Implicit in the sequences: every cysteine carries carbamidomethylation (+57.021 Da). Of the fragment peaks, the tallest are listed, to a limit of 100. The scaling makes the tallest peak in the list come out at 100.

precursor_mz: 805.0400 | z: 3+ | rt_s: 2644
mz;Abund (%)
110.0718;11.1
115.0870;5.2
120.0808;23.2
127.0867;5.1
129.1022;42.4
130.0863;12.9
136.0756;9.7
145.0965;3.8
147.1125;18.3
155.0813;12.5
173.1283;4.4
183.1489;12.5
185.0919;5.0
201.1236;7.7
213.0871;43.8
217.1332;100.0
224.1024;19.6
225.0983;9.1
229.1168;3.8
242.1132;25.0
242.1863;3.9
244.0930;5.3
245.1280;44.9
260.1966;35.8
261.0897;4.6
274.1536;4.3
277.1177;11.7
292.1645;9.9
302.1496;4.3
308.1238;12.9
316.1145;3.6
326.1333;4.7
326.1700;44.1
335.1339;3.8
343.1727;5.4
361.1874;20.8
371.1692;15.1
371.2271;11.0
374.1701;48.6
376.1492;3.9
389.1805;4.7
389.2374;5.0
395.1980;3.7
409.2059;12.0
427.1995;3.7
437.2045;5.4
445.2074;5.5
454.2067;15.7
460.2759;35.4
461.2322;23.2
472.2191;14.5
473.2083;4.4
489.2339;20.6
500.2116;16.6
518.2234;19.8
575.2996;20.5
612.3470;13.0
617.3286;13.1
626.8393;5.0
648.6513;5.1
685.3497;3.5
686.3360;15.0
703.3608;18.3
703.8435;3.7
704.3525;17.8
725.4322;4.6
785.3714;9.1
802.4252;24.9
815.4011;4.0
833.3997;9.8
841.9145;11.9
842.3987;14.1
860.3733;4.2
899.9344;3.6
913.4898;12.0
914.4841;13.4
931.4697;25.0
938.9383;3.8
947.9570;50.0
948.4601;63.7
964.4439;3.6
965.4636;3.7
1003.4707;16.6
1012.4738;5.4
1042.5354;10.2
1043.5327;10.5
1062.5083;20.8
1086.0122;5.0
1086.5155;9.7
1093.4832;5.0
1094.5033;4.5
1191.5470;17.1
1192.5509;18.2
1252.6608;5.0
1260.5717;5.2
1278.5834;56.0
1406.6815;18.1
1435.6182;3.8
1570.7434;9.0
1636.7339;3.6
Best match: SGPFEPDLYKSEMEVQDAELK at M+1 (prob. 0.90)
Calculated mass: 2411.1203 Da
Explained intensity: 78%
Neutral mass: 2412.098 Da (M+1 peak)
Residues the ladder does not order: S1-P3, P6-D7
Peak identities:
int PF-28 217.1332
y16(2+) isotope 948.4601
y11 1278.5834
y16(2+) 947.9570
int PFE 374.1701
int PF 245.1280
int PDL 326.1700
int PD 213.0871
y1-18 129.1022
y2 260.1966
y4 460.2759
y8 931.4697
b3 242.1132
y7 802.4252
imm F 120.0808
a4 361.1874
y9 1062.5083
int PDLY 489.2339
y5 575.2996
b5 518.2234
b3-18 224.1024
y1 147.1125
y6 703.3608
y10 isotope 1192.5509
y12 1406.6815
y10 1191.5470
b5-18 500.2116
y17-18(2+) 1003.4707
b4-18 371.1692
y6-17 686.3360
int PDLYK 617.3286
y1-17 130.0863
int GP 155.0813
y14(2+) 841.9145
int FE 277.1177
y3-18 371.2271
int YK 292.1645
y14-17(2+) 833.3997
y18(2+) isotope 1086.5155
imm Y 136.0756
y13(2+) 785.3714
int DL-28 201.1236
y17(2+) 1012.4738
int QD 244.0930
y11-18 1260.5717
int GP-28 127.0867
y3 389.2374
int PD-28 185.0919
y18(2+) 1086.0122
b4 389.1805
int EM 261.0897
int GPF 302.1496
y2-18 242.1863
int DL 229.1168
y12(2+) 703.8435
int DAE 316.1145
y6-18 685.3497

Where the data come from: Sample from Homo sapiens. Acquired with HCD fragmentation.